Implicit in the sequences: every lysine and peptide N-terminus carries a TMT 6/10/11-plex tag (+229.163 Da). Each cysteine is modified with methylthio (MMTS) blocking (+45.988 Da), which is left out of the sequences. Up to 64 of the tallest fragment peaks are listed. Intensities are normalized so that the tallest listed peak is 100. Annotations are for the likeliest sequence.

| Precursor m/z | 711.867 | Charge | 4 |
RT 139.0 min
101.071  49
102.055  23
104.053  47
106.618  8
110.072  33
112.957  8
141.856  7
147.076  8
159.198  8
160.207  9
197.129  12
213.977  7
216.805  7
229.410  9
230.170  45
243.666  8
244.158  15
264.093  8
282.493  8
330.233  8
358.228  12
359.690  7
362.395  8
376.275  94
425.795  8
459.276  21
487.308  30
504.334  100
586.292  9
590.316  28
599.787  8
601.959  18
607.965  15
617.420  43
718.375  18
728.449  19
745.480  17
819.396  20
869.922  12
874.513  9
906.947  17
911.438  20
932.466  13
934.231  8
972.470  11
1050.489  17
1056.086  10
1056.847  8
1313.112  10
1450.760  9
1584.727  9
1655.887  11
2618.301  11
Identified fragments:
Imm-Q 101.07
Imm-E 102.06
Imm-M 104.05
Imm-H 110.07
intact tag 230.17
y2-NH3++ 244.16
a1 330.23
b1 358.23
y1 376.28
b2 459.28
y2-NH3 487.31
y2 504.33
b3 590.32
b8++ 599.79
y3 617.42
b4 718.38
y4-NH3 728.45
y4 745.48
b12++ 819.40
b13++ 869.92
y5 874.51
b14-H2O++ 911.44
b6 932.47
b16++ 1050.49
Leading candidate: QTMQVDEHARPDTTMEQLQK
Estimated confidence: 0.99
Chemical formula: C113[13C]8H200N32[15N]2O40S2 | Calculated mass: 2843.4312 Da | Intensity explained: 72% | Organism: Oryctolagus cuniculus | Order not fixed by the main ion series: V5-D6, E7-H8, A9-D12, T14-M15

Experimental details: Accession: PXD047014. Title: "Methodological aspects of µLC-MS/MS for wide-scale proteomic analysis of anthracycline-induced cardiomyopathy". Sample from Oryctolagus cuniculus. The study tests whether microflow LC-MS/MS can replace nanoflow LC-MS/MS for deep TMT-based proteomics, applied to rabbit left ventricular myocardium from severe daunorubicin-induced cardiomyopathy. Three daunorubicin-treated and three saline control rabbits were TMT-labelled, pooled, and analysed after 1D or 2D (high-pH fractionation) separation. LV myocardium lysed in SDC/urea, TCEP/MMTS, acetone precipitation, Lys-C/trypsin digestion, TMT 10-plex labelling and pooling, high-pH reversed-phase fractionation, microflow (HALO C18, 1 mm) or nanoflow LC on Q Exactive Plus, positive mode MS2. Conditions of this sample: strain: New Zealand White; material: left ventricular myocardium; tmt channels: daunorubicin-treated and saline control, 3 animals each. Digestion was done with trypsin. Fragmentation was carried out by HCD.